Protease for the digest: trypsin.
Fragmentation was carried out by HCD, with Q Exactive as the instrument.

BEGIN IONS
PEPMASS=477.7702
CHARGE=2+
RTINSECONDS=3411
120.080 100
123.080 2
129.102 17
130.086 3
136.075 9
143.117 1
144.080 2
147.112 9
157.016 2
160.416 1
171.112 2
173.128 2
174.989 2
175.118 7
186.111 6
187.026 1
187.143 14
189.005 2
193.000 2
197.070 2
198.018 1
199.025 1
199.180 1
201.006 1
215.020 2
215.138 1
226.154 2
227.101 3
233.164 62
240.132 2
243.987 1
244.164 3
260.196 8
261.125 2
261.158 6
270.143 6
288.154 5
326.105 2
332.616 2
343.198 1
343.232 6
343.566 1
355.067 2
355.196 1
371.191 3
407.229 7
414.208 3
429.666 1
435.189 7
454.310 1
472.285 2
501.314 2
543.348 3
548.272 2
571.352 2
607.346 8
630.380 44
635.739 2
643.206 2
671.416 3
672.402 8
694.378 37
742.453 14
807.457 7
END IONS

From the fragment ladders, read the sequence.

Neutral precursor mass: 953.526 Da, from m/z 477.7702 at charge 2+.

y-ion series, C-terminus onward, starting at 19.018 (water plus a proton):
y1 147.112: +128.094 = K
y2 260.196: +113.084 = L/I
y3 407.229: +147.033 = M(+15.99)
y5 607.346: +200.117 = tentatively L/I + S, or T + V, order unknown
y6 694.378: +87.032 = S
y7 807.457: +113.079 = L/I
MH+ exceeds the last y ion by 147.08, corresponding to F

Together the steps give FLS<gap 200.117>M(+15.99)LK, with each open stretch written as its mass. L is written for L/I.

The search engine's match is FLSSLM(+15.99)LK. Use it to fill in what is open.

200.117 Da is SL, whose residues add up to 200.116.
Total: 953.526 Da calculated, 953.526 Da from the precursor.

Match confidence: very strong
Fragment matches: 120.080 [F immonium] | 129.102 [y1-H2O] | 130.086 [y1-NH3] | 147.112 [y1] | 233.164 [a2] | 260.196 [y2] | 261.125 [int. LM(+15.99)] | 261.158 [b2] | 270.143 [int. LSS-H2O] | 288.154 [int. LSS] | 343.232 [y3-CH4SO] | 407.229 [y3] | 435.189 [int. SSLM(+15.99)] | 543.348 [y5-CH4SO] | 607.346 [y5] | 630.380 [y6-CH4SO] | 694.378 [y6] | 807.457 [y7]